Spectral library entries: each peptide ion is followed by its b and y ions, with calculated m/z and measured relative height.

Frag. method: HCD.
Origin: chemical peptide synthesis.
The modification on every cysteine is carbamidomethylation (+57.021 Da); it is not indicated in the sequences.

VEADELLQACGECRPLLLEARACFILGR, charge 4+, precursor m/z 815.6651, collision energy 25
[175.119,211] y1
[229.118,545] b2
[300.155,109] b3
[415.182,116] b4
[532.295,144] y9^2+
[544.225,80] b5
[657.309,100] b6
[711.047,99] y18^3+
[764.391,264] y19^3+
[788.070,410] y20^3+
[830.756,838] y21^3+
[868.450,856] y22^3+
[885.761,329] b23^3+
[898.452,61] b8
[906.145,408] y23^3+
[949.159,288] y24^3+
[987.502,419] y25^3+
[1011.181,1000] y26^3+
[1054.195,92] y27^3+

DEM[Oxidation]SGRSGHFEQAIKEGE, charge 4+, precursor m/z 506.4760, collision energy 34
[148.060,1000] y1
[205.082,41] y2
[245.077,107] b2
[334.124,21] y3
[462.219,221] y4
[487.193,23] b9^2+
[496.579,18] y13^3+
[515.587,39] y14^3+
[544.597,109] y15^3+
[575.304,114] y5
[593.609,170] y16^3+
[594.288,94] y10^2+
[625.249,25] b11^2+
[646.341,120] y6
[689.278,25] b12^2+
[724.797,25] b13^2+
[774.399,43] y7
[903.442,27] y8

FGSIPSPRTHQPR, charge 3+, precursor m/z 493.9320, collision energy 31
[175.119,59] y1
[205.097,94] b2
[272.172,13] y2
[292.129,104] b3
[405.213,8] b4
[446.249,22] y7^2+
[472.253,21] b9^2+
[489.765,28] y8^2+
[538.291,1000] y9^2+
[594.833,80] y10^2+
[638.349,283] y11^2+
[666.860,435] y12^2+
[686.351,8] b7

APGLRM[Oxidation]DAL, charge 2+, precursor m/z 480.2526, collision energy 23
[132.102,98] y1
[169.097,103] b2
[203.139,30] y2
[226.119,16] b3
[321.673,6] b6^2+
[339.203,15] b4
[379.187,167] b7^2+
[396.208,28] y7^2+
[414.705,454] b8^2+
[444.734,1000] y8^2+
[495.304,10] b5
[621.302,52] y5
[734.387,23] y6
[757.366,57] b7
[791.408,325] y7
[828.403,112] b8
[888.461,50] y8